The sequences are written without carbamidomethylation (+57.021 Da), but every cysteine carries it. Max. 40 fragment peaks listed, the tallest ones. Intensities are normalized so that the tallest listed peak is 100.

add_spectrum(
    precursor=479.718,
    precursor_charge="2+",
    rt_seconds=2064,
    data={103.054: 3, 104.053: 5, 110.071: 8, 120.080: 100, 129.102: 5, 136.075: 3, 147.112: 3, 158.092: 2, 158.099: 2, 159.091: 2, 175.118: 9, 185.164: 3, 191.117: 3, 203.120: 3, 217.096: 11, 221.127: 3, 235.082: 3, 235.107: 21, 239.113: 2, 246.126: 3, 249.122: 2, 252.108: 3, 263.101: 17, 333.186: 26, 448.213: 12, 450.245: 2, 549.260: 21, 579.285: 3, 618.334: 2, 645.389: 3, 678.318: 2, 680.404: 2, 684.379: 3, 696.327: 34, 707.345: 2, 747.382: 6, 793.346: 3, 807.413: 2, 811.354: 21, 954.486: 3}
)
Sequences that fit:
1) FDFTDGTR 0.99
PTMs: none | Elemental formula: C42H59N11O15 | Calculated monoisotopic mass: 957.4192 Da | Bonds covered: 6 of 7 | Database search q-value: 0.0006 | Stretches of unproven order: G6-T7
Annotated peaks: 175.118 = y1+ +R, 333.186 = y3+ +GT, 448.213 = y4+ +D, 549.260 = y5+ +T, 696.327 = y6+ +F, 811.354 = y7+ +D, 263.101 = b2+ +FD, 158.092 = y1-NH3+, 678.318 = y6-H2O+, 793.346 = y7-H2O+, 235.107 = a2+, 221.127 = int FT-CO, 249.122 = int FT, 120.080 = imm F

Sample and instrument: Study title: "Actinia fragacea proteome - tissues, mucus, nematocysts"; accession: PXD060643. Sample organism: Actinia fragacea. enzyme=trypsin. The peptides were measured on Q Exactive HF.